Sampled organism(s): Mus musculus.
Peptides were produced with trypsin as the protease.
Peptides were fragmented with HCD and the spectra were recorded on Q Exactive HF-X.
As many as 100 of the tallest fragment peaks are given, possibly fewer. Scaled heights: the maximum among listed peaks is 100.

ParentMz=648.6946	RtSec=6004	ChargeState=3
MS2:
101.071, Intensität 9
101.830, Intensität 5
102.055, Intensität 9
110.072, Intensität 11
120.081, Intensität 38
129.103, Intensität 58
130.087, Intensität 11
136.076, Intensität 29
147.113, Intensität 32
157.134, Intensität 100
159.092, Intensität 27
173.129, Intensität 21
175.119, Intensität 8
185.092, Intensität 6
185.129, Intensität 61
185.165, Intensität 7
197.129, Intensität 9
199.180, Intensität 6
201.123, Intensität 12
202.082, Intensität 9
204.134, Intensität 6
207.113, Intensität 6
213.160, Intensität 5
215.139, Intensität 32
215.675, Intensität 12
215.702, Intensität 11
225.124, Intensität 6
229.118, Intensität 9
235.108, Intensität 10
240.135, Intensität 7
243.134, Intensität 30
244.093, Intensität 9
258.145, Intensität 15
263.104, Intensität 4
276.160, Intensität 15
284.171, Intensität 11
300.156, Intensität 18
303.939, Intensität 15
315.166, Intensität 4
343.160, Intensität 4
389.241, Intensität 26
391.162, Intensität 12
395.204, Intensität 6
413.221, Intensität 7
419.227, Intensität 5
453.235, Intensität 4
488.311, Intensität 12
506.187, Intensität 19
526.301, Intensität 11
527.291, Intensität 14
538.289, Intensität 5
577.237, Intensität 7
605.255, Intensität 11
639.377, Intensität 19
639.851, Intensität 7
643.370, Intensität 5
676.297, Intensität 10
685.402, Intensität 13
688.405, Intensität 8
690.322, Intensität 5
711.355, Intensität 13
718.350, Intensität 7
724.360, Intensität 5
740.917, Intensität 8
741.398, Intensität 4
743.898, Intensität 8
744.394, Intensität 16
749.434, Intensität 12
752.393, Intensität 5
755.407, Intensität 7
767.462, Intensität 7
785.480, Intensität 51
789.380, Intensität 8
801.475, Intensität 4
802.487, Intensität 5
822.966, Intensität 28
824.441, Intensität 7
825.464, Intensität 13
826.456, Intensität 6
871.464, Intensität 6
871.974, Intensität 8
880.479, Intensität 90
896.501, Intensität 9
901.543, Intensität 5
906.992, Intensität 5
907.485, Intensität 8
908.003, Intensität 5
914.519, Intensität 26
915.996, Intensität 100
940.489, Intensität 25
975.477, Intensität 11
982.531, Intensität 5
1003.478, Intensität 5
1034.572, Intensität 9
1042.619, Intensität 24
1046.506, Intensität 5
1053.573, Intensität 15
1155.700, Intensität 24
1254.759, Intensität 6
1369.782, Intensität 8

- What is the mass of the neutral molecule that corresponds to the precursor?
  1943.062 Da, calculated as (m/z − 1.00728) × 3.

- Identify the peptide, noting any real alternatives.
  IADFQDVLKEPSIVLEK
Confidence: very high
Could also be: none close

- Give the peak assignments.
  y1 = 147.113, y3 = 389.241, y4 = 488.311, y7 = 785.480, y8 = 914.519, y9 = 1042.619, y10 = 1155.700, y11 = 1254.759, y12^2 = 685.402, y13^2 = 749.434, y14^2 = 822.966, y15^2 = 880.479, y16^2 = 915.996, b2 = 185.129, b3 = 300.156, b7 = 789.380, y1-H2O = 129.103, y1-NH3 = 130.087, y2-H2O = 258.145, y7-H2O = 767.462, y13-NH3^2 = 740.917, y15-NH3^2 = 871.974, y16-H2O^2 = 906.992, y16-NH3^2 = 907.485, b15-NH3^2 = 826.456, a2 = 157.134, int. SI-CO = 173.129, int. PS = 185.092, int. VL-CO = 185.165, int. SI = 201.123, int. VL = 213.160, int. DF-CO = 235.108, int. QD = 244.093, int. DF = 263.104, int. QDV = 343.160, int. DFQ = 391.162, int. DFQD = 506.187, int. PSIVLE = 639.377, imm. Q = 101.071, imm. E = 102.055, imm. F = 120.081
Another precursor seems to contribute: ELIDWLIEHK (2+), giving b2 = 243.134, y2 = 284.171, y4 = 526.301, y6 = 825.464, y7 = 940.489, y8 = 1053.573